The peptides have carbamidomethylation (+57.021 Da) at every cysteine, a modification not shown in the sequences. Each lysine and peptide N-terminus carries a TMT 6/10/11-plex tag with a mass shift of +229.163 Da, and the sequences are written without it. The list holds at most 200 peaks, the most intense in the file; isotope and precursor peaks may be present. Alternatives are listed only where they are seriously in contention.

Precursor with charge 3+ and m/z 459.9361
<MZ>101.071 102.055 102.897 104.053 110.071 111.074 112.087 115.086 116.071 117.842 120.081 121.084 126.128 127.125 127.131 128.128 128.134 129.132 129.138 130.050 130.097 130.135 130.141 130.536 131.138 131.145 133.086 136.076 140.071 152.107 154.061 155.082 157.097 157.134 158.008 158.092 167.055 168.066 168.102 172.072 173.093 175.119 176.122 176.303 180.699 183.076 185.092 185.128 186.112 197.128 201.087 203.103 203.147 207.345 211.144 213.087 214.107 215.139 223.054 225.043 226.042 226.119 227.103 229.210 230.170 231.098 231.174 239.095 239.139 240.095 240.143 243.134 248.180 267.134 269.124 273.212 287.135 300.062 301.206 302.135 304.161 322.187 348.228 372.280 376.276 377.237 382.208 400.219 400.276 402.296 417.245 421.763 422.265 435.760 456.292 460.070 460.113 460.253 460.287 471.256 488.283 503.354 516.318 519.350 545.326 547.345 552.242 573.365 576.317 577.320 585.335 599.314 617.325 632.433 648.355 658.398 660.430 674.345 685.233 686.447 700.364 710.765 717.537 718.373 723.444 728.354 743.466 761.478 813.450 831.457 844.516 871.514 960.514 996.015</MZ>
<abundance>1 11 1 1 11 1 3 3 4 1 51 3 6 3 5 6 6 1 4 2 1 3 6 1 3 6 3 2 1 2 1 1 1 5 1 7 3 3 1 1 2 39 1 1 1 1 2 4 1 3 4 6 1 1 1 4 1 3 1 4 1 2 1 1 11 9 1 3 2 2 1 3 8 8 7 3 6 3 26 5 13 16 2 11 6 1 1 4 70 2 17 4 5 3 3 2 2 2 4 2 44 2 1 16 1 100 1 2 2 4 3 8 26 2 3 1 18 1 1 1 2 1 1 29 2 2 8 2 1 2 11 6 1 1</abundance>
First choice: AVFLTEALER
Assignment confidence: secure
Elemental formula: C60[13C]4H105N14[15N]O18; Monoisotopic mass: 1376.7867 Da; Precursor error: -0.1 ppm; Share of listed intensity explained: 76%; Backbone bonds with an ion: 9 of 9; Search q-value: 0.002; Protein match: Serine protease inhibitor Kazal-type 5 (SPINK5, Q9NQ38); Organism: Homo sapiens; Neutral mass: 1376.786 Da; Order not shown by the fragments: none
What each peak is: 175.119 y1, 304.161 y2, 417.245 y3, 488.283 y4, 617.325 y5, 718.373 y6, 831.457 y7, 301.206 b1, 400.276 b2, 547.345 b3, 660.430 b4, 761.478 b5, 158.092 y1-NH3, 287.135 y2-NH3, 400.219 y3-NH3, 471.256 y4-NH3, 599.314 y5-H2O, 700.364 y6-H2O, 813.450 y7-H2O, 960.514 y8-H2O, 743.466 b5-H2O, 273.212 a1, 372.280 a2, 519.350 a3, 632.433 a4, 157.134 internal AL-CO, 173.093 internal EA-CO, 183.076 internal EA-H2O, 185.128 internal AL, 197.128 internal LT-H2O, 201.087 internal EA, 203.103 internal TE-CO, 213.087 internal TE-H2O, 215.139 internal LT, 231.098 internal TE, 243.134 internal LE, 302.135 internal TEA, 102.055 imm E, 112.087 imm R-NH3, 120.081 imm F, 230.170 whole tag, 126.128 reporter ion, 127.125 reporter ion, 127.131 reporter ion, 128.128 reporter ion, 128.134 reporter ion, 129.132 reporter ion, 129.138 reporter ion, 130.135 reporter ion, 130.141 reporter ion, 131.138 reporter ion, 131.145 reporter ion, 121.084 imm F isotope, 176.122 y1 isotope, 231.174 whole tag isotope

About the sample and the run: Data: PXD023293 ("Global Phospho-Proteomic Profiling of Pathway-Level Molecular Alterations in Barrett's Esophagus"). Taxonomy: Homo sapiens. Sample details: material: esophageal biopsy; multiplexed: Barrett's esophagus, paired adjacent normal and non-Barrett's control biopsies. Protein cleavage by trypsin. Data acquired on Q Exactive HF-X. These are deconvoluted peaks, so an ion of higher charge, the precursor included, can appear at its 1+ m/z.